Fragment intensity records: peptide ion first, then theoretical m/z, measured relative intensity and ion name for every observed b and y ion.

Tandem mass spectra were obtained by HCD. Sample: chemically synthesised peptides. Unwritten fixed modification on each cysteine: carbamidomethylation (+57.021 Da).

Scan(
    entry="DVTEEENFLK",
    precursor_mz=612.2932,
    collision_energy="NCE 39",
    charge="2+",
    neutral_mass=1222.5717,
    peakList={
    147.113: (64.3, "y1+"),
    215.103: (100.0, "b2+"),
    260.197: (50.0, "y2+"),
    316.150: (14.3, "b3+"),
    407.265: (50.0, "y3+"),
    521.308: (50.0, "y4+"),
    650.351: (42.8, "y5+"),
    779.393: (78.6, "y6+"),
    908.436: (42.8, "y7+"),
    1009.484: (64.3, "y8+")
}
)

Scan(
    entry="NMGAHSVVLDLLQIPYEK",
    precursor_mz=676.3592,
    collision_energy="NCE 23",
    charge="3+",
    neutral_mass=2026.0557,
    peakList={
    147.113: (8.0, "y1+"),
    246.091: (6.0, "b2+"),
    268.639: (3.0, "y4++"),
    276.155: (4.0, "y2+"),
    389.211: (8.0, "y6++"),
    398.692: (5.0, "b8++"),
    439.219: (3.0, "y3+"),
    445.753: (15.0, "y7++"),
    455.234: (5.0, "b9++"),
    502.295: (4.0, "y8++"),
    512.748: (55.0, "b10++"),
    536.271: (100.0, "y4+"),
    559.808: (2.0, "y9++"),
    569.290: (74.0, "b11++"),
    616.350: (3.0, "y10++"),
    625.832: (38.0, "b12++"),
    649.356: (60.0, "y5+"),
    689.861: (35.0, "b13++"),
    746.403: (17.0, "b14++"),
    777.414: (88.0, "y6+"),
    796.377: (25.0, "b8+"),
    890.498: (42.0, "y7+"),
    891.493: (23.0, "y16++"),
    909.461: (12.0, "b9+"),
    940.982: (2.0, "b17++"),
    957.014: (2.0, "y17++"),
    1003.582: (8.0, "y8+"),
    1024.488: (47.0, "b10+"),
    1118.609: (11.0, "y9+"),
    1137.572: (36.0, "b11+"),
    1231.693: (2.0, "y10+"),
    1250.656: (8.0, "b12+"),
    1378.715: (3.0, "b13+"),
    1491.799: (2.0, "b14+")
}
)

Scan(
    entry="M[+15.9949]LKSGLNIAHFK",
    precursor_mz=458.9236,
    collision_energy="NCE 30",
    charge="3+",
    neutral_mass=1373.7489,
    peakList={
    147.113: (36.0, "y1+"),
    251.642: (5.0, "y4++"),
    261.127: (8.0, "b2+"),
    294.181: (41.0, "y2+"),
    308.184: (10.0, "y5++"),
    365.206: (7.0, "y6++"),
    380.705: (12.0, "b7++"),
    431.240: (46.0, "y3+"),
    450.259: (5.0, "y8++"),
    476.254: (5.0, "b4+"),
    493.775: (11.0, "y9++"),
    502.277: (100.0, "y4+"),
    533.275: (22.0, "b5+"),
    541.295: (6.0, "b10++"),
    557.822: (16.0, "y10++"),
    614.364: (10.0, "y11++"),
    615.361: (59.0, "y5+"),
    646.359: (30.0, "b6+"),
    729.404: (31.0, "y6+"),
    760.402: (47.0, "b7+"),
    986.542: (10.0, "y9+")
}
)

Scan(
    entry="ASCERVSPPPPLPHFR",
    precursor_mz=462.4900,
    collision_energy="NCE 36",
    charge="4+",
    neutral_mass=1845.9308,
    peakList={
    159.076: (16.0, "b2+"),
    175.119: (20.0, "y1+"),
    230.127: (7.0, "y3++"),
    278.653: (20.0, "y4++"),
    322.187: (11.0, "y2+"),
    352.163: (3.0, "b6++"),
    383.722: (4.0, "y6++"),
    395.679: (16.0, "b7++"),
    432.248: (48.0, "y7++"),
    444.206: (22.0, "b8++"),
    459.246: (12.0, "y3+"),
    480.774: (12.0, "y8++"),
    492.732: (16.0, "b9++"),
    529.301: (2.0, "y9++"),
    556.299: (100.0, "y4+"),
    669.383: (14.0, "y5+"),
    766.436: (88.0, "y6+"),
    790.351: (11.0, "b7+"),
    863.489: (54.0, "y7+"),
    960.541: (14.0, "y8+")
}
)

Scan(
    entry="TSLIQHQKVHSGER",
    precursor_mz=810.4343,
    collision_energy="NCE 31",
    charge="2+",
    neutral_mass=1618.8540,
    peakList={
    175.119: (22.0, "y1+"),
    189.087: (10.0, "b2+"),
    302.171: (58.0, "b3+"),
    304.162: (2.0, "y2+"),
    361.183: (8.0, "y3+"),
    415.255: (20.0, "b4+"),
    448.215: (35.0, "y4+"),
    470.752: (3.0, "y8++"),
    539.281: (47.0, "y9++"),
    543.314: (7.0, "b5+"),
    585.274: (70.0, "y5+"),
    603.310: (33.0, "y10++"),
    630.346: (3.0, "b11++"),
    659.852: (41.0, "y11++"),
    680.373: (25.0, "b6+"),
    684.342: (47.0, "y6+"),
    716.394: (36.0, "y12++"),
    723.378: (6.0, "b13++"),
    759.910: (16.0, "y13++"),
    808.431: (25.0, "b7+"),
    812.437: (69.0, "y7+"),
    936.526: (19.0, "b8+"),
    940.496: (78.0, "y8+"),
    1035.595: (18.0, "b9+"),
    1077.555: (100.0, "y9+"),
    1172.653: (13.0, "b10+"),
    1205.613: (67.0, "y10+"),
    1318.698: (12.0, "y11+"),
    1445.750: (10.0, "b13+")
}
)

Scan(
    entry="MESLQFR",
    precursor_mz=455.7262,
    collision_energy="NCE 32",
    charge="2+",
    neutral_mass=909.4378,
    peakList={
    175.119: (26.0, "y1+"),
    261.090: (20.0, "b2+"),
    322.187: (14.0, "y2+"),
    348.122: (5.0, "b3+"),
    450.246: (17.0, "y3+"),
    563.330: (11.0, "y4+"),
    650.362: (100.0, "y5+"),
    779.405: (50.0, "y6+")
}
)

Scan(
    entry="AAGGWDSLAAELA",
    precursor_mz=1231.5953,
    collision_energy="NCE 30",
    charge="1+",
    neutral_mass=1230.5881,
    peakList={
    257.124: (14.0, "b4+"),
    443.204: (27.0, "b5+"),
    558.231: (58.0, "b6+"),
    645.263: (36.0, "b7+"),
    758.347: (100.0, "b8+"),
    829.384: (76.0, "b9+"),
    900.421: (39.0, "b10+"),
    1029.464: (31.0, "b11+")
}
)